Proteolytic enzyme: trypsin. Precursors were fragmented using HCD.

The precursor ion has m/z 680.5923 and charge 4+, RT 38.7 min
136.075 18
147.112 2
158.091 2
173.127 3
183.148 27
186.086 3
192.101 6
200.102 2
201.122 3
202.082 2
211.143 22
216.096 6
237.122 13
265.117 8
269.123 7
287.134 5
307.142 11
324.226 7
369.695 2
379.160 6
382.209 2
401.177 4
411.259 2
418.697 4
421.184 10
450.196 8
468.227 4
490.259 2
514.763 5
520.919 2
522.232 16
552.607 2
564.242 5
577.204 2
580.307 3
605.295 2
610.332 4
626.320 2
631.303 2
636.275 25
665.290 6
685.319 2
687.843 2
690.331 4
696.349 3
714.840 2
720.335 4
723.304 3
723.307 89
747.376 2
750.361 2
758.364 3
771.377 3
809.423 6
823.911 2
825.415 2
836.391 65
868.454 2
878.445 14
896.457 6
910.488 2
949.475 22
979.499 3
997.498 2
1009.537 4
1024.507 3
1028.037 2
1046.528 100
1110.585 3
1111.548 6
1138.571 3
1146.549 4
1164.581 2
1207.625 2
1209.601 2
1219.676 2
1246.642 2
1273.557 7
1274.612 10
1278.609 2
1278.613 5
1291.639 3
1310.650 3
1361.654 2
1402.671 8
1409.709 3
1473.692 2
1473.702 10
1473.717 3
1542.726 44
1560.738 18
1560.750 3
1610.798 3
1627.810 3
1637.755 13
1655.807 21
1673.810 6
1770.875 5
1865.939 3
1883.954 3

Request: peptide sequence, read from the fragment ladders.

The precursor's neutral mass is 2718.340 Da, given m/z 680.5923 and charge 4+.

y series, C-terminal residue first, counted from water plus a proton (19.018):
y1 147.112: +128.094 = K
y2 307.142: +160.030 = C(+57.02)
y3 421.184: +114.042 = N
y4 522.232: +101.048 = T
y5 636.275: +114.043 = N
y6 723.307: +87.032 = S
y7 836.391: +113.084 = L/I
y8 949.475: +113.084 = L/I
y9 1046.528: +97.053 = P
y11 1246.642: +200.114 = a gap, perhaps L/I + S, or T + V
Between the last y ion and the whole peptide (MH+): 1472.71 = an unassigned stretch

We read the b series from the N-terminus, starting from a proton (1.007):
b2 265.117: +264.110 = a gap, perhaps T + Y
b3 379.160: +114.043 = N
b4 450.196: +71.036 = A
b5 564.242: +114.046 = N
b6 665.290: +101.048 = T
b 1146.549: +481.259 = an unassigned stretch
b 1274.612: +128.063 = Q
b 1402.671: +128.059 = Q
b 1473.702: +71.031 = A
b 1560.738: +87.036 = S
b 1673.810: +113.072 = L/I
b 1770.875: +97.065 = P
b 1883.954: +113.079 = L/I

These singly charged ions give only part of the sequence: (264.110 Da)NANT(481.259 Da)QQASLPLLSNTNC(cam)K. L = Leu or Ile.

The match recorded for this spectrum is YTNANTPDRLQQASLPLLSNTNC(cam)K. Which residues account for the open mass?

264.110: YT, 264.111 by calculation
481.259: PDRL, 481.265 by calculation
The whole peptide comes to 2718.340 Da, against 2718.340 measured.

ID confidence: 0.99
What each peak is:
136.075: immonium Y
147.112: y1
158.091: int(NA-CO)
173.127: int(SL-CO)
183.148: int(LP-CO)
186.086: int(NA)
200.102: int(QA)
201.122: int(SL)
202.082: int(SN)
211.143: int(LP)
216.096: int(TN)
237.122: a2
265.117: b2
269.123: int(TNA-H2O)
287.134: int(TNA)
307.142: y2
324.226: int(LPL)
379.160: b3
401.177: int(TNAN)
411.259: int(SLPL)
418.697: y7++
421.184: y3
450.196: b4
514.763: y9-H2O++
522.232: y4
564.242: b5
580.307: y10++
610.332: int(PDRLQ)
636.275: y5
665.290: b6
723.307: y6
836.391: y7
949.475: y8
979.499: y17++
1028.037: y18++
1046.528: y9
1146.549: b10
1246.642: y11
1274.612: b11
1278.613: b23-NH3++
1402.671: b12
1473.702: b13
1542.726: b14-H2O
1560.738: b14
1655.807: b15-H2O
1673.810: b15
1770.875: b16
1865.939: b17-H2O
1883.954: b17